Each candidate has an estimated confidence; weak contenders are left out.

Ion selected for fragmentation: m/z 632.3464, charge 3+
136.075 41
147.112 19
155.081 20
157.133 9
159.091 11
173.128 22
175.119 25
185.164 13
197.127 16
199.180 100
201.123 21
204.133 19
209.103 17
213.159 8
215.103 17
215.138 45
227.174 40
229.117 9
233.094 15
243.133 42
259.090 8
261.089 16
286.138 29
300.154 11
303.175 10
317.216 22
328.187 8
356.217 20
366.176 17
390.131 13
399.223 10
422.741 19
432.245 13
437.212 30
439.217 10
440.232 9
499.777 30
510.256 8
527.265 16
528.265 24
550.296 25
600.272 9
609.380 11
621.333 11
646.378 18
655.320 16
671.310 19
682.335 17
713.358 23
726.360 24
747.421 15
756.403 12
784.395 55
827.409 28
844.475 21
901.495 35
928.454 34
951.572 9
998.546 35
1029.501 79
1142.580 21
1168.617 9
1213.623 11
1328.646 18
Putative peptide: LDHALYALPGPTTLDLGK (confident)
Elemental formula: C87H139N21O26; Theoretical neutral mass: 1894.0200 Da; Error: -1.4 ppm; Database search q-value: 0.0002; Organism: Sus scrofa; Precursor neutral mass: 1894.017 Da; Residues whose order the peaks leave open: L1-D2, T13-L14
Annotation:
| m/z | ion |
|---|---|
| 147.112 | y_1+ +K |
| 204.133 | y_2+ +G |
| 317.216 | y_3+ +L |
| 432.245 | y_4+ +D |
| 646.378 | y_6+ +TL |
| 747.421 | y_7+ +T |
| 844.475 | y_8+ +P |
| 422.741 | y_8++ |
| 901.495 | y_9+ +G |
| 998.546 | y_10+ +P |
| 499.777 | y_10++ |
| 229.117 | b_2+ +LD |
| 366.176 | b_3+ +H |
| 437.212 | b_4+ +A |
| 550.296 | b_5+ +L |
| 713.358 | b_6+ +Y |
| 784.395 | b_7+ +A |
| 201.123 | a_2+ |
| 756.403 | a_7+ |
| 286.138 | int(DLG) |
| 300.154 | int(PTT) |
| 399.223 | int(LDLG) |
| 528.265 | int(PTTLD) |
| 136.075 | imm Y |

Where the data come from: Taxonomy: Sus scrofa domesticus. Sample conditions: material: heart tissue (left ventricle); treatment: control (normobaric ventilation); extract: Triton X-100 insoluble pellet (myofilaments). Digestion of the proteins employed trypsin. The fragmentation method was HCD, and the measurements were made on Q Exactive.